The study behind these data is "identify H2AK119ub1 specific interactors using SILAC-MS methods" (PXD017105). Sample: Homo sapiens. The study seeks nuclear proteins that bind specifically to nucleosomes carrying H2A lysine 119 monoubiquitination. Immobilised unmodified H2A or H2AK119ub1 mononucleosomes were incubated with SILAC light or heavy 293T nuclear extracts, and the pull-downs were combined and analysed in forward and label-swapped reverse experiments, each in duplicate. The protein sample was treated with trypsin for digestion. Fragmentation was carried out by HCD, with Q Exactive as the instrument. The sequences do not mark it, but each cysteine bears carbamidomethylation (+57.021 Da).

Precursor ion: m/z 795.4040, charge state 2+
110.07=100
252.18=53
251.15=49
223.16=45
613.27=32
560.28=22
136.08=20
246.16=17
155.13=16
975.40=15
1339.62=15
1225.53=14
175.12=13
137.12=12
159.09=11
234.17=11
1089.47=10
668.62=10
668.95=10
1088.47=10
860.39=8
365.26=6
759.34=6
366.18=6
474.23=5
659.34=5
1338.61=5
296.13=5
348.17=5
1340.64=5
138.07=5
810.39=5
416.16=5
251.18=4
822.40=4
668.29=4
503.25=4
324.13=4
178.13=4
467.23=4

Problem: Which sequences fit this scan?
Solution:
  HLDTLTEHYDIPK[Label:13C(6)15N(2)] | very high, 99%

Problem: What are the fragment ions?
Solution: [(110.07, "immonium H"), (136.08, "immonium Y"), (137.12, "y1-H2O+"), (155.13, "y1+"), (223.16, "a2+"), (234.17, "y2-H2O+"), (251.15, "b2+"), (252.18, "y2+"), (348.17, "b3-H2O+"), (365.26, "y3+"), (366.18, "b3+"), (416.16, "int HYD"), (467.23, "b4+"), (474.23, "b8++"), (613.27, "b10++"), (810.39, "b7+"), (1225.53, "b10+"), (1338.61, "b11+")]